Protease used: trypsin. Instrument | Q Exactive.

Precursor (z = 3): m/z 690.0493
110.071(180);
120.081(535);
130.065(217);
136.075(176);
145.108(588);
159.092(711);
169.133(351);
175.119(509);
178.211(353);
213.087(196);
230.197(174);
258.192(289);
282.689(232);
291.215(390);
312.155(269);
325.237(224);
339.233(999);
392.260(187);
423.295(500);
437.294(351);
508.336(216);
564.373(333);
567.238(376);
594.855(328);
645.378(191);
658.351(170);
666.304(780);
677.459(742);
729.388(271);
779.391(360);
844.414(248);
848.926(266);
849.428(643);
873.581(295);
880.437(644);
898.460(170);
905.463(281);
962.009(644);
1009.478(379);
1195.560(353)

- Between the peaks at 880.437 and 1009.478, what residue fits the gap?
  It works out to 129.041, which fits glutamate (E) (residue mass 129.043).

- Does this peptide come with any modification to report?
  Yes, it bears an iTRAQ 4-plex tag on the N-terminus, an iTRAQ 4-plex tag on K2 and carbamidomethylation on C11.

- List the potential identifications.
  (+144.10)-FK(+144.10)LPVWETIVC(+57.02)TMR
Est. probability: 0.99

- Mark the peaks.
  b3²⁺ = 339.233; y5 = 666.304; b3 = 677.459; imm W = 159.092; y7 = 880.437; intact tag = 145.108; imm F = 120.081; y1 = 175.119; y8 = 1009.478; y4 = 567.238; y6 = 779.391; y9 = 1195.560; b5²⁺ = 437.294; b2 = 564.373; b7²⁺ = 594.855; b5 = 873.581; b2²⁺ = 282.689; b8²⁺ = 645.378